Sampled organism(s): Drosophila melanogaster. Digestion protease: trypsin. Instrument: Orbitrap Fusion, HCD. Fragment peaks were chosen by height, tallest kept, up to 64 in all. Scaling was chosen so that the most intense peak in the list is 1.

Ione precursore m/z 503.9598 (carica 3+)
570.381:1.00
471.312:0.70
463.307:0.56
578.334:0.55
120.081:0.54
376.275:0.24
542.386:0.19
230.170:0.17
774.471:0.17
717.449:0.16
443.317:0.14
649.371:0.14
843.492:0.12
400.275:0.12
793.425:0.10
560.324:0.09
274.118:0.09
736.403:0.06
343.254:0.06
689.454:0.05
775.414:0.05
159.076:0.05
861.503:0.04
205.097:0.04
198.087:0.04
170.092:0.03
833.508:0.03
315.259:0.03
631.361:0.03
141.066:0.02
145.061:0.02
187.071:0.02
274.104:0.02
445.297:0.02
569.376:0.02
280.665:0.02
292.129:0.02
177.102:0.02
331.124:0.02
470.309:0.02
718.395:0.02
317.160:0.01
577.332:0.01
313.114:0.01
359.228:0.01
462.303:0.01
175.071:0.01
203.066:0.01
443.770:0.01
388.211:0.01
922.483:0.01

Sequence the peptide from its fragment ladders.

Precursor record: m/z 503.9598 | charge 3+ | neutral mass 1508.858 Da.

The y ladder begins at 19.018 (water plus a proton) and is read from the C-terminus:
y1 376.275: +357.257 = K(+229.16)
y2 463.307: +87.032 = S
y3 578.334: +115.027 = D
y4 649.371: +71.037 = A
y5 736.403: +87.032 = S
y6 793.425: +57.022 = G
Whole peptide (MH+) minus the last y ion: 716.44 = unidentified residues

b ions, from the N-terminus, starting at a proton (1.007):
b1 343.254: +342.247 = L/I with the terminal +229.16
b2 400.275: +57.021 = G
b3 471.312: +71.037 = A
b4 570.381: +99.069 = V
b5 717.449: +147.068 = F
b6 774.471: +57.022 = G
b7 861.503: +87.032 = S

The peptide that matches is (tmt)-LGAVFGSADSK(tmt), with a calculated mass of 1508.860 Da. These steps cannot tell L from I.

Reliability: 0.99
Marked peaks:
570.381 → b4
471.312 → b3
463.307 → y2
578.334 → y3
120.081 → imm F
376.275 → y1
542.386 → a4
230.170 → tag ion
774.471 → b6
717.449 → b5
443.317 → a3
649.371 → y4
843.492 → b7-H2O
400.275 → b2
793.425 → y6
560.324 → y3-H2O
274.118 → internal FGS-H2O
736.403 → y5
343.254 → b1
689.454 → a5
775.414 → y6-H2O
159.076 → internal SA
861.503 → b7
205.097 → internal FG
833.508 → a7
315.259 → a1
631.361 → y4-H2O
141.066 → internal SA-H2O
145.061 → internal GS
187.071 → internal AD
274.104 → internal SAD
445.297 → y2-H2O
280.665 → y3-H2O^2+
292.129 → internal FGS
177.102 → internal FG-CO
331.124 → internal GSAD
718.395 → y5-H2O
175.071 → internal DS-CO
203.066 → internal DS
388.211 → y6-H2O^2+
922.483 → y7-H2O